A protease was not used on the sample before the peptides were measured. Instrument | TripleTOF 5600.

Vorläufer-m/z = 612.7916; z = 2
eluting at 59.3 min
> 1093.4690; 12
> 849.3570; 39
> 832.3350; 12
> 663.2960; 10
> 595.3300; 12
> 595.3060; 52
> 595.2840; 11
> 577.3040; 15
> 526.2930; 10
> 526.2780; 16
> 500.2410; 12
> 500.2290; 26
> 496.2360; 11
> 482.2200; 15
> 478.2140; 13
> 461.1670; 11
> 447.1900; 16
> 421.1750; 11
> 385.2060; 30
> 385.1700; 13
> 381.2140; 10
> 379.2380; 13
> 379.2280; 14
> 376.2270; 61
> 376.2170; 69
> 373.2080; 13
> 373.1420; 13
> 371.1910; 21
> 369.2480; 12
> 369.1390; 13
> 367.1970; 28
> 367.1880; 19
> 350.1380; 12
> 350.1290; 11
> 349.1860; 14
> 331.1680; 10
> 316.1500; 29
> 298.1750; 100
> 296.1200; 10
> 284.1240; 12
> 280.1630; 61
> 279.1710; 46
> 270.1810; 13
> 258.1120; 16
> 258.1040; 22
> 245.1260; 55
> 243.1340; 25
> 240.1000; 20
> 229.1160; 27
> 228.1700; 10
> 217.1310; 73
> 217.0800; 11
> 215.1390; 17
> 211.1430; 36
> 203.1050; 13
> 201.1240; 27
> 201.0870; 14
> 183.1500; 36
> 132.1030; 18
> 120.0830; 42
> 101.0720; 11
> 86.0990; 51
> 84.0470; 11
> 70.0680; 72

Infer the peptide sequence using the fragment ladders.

Precursor m/z 612.7916, charge 2+, neutral mass 1223.569 Da.

Reading the y ions from the C-terminus, with water plus a proton (19.018) as the start:
y1 132.1030: +113.0852 = L/I
y2 279.1710: +147.0680 = F
y3 376.2270: +97.0560 = P
Whole peptide (MH+) minus the last y ion: 848.35 = a gap, not read here

b ladder, starting at 1.007 for a proton, read from the N-terminus:
b2 243.1340: +242.1267 = possibly E + L/I, or K + N (order not shown)
b3 371.1910: +128.0570 = Q
b4 500.2410: +129.0500 = E
b5 663.2960: +163.0550 = Y
b 849.3570: +186.0610 = possibly W, or A + D, or E + G (order not shown)
b 1093.4690: +244.1120 = possibly F + P, or L/I + M (order not shown)
End of the b ladder to MH+ - H2O: 113.10 = L/I

The steps fix {242.1267}QEY{186.0610}PFL, where a mass stands for residues that they leave open. L stands for leucine or isoleucine, which have the same mass.

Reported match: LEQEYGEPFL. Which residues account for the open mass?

242.1267: LE, 242.127 by calculation
186.0610: GE, 186.064 by calculation
Peptide mass: 1223.571 Da (calculated).

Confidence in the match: 0.99
Annotation:
- imm(P), 70.0680
- y3+, 376.2270
- imm(L/I), 86.0990
- y2+, 279.1710
- imm(F), 120.0830
- b7+, 849.3570
- b2+, 243.1340
- b3+, 371.1910
- y1+, 132.1030
- a2+, 215.1390
- int(YGEP), 447.1900
- b4-H2O+, 482.2200
- int(GEP), 284.1240
- b4+, 500.2410
- int(EYG), 350.1380
- b9+, 1093.4690
- b7-NH3+, 832.3350
- int(QEY), 421.1750
- imm(E-H2O), 84.0470
- imm(Q), 101.0720
- b5+, 663.2960